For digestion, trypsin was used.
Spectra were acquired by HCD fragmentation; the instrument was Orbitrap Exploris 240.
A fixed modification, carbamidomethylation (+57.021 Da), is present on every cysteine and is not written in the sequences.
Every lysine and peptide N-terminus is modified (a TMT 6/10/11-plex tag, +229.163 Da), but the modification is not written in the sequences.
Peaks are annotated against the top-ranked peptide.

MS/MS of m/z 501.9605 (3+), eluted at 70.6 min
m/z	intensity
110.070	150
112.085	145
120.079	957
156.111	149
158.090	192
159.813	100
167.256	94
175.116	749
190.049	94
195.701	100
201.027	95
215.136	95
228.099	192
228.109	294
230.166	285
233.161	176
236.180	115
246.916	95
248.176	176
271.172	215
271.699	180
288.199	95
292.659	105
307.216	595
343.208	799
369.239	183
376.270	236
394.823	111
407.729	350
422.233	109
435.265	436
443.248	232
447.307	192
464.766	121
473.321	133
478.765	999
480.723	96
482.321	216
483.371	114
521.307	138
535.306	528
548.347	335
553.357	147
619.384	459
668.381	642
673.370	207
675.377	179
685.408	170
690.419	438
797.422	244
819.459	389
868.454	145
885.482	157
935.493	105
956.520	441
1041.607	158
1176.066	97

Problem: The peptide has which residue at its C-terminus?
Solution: Arginine, i.e. R.

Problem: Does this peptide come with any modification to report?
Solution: No, nothing to report.

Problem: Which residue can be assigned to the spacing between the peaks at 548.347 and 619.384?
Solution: The gap amounts to 71.037; the matching residue is alanine (A) at residue mass 71.037.

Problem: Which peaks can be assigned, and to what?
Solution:
175.116,y1 +R
288.199,y2 +L
435.265,y3 +F
548.347,y4 +L
619.384,y5 +A
690.419,y6 +A
819.459,y7 +E
685.408,b4
343.208,b4^2+
407.729,b5^2+ +E
885.482,b6 +A
443.248,b6^2+
956.520,b7 +A
478.765,b7^2+
535.306,b8^2+ +L
158.090,y1-NH3
271.172,y2-NH3
482.321,b2-NH3
553.357,b3-NH3
668.381,b4-NH3
797.422,b5-NH3
868.454,b6-NH3
112.085,imm R-NH3
120.079,imm F
230.166,cleaved tag

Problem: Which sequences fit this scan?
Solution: RLADEAALFLR
Confidence: 99%

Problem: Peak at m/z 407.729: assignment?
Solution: The peak at m/z 407.729 is assigned to b5^2+, which represents the first 5 residues (RLADE), charge 2+.

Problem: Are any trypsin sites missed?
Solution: 1 in total, after R1.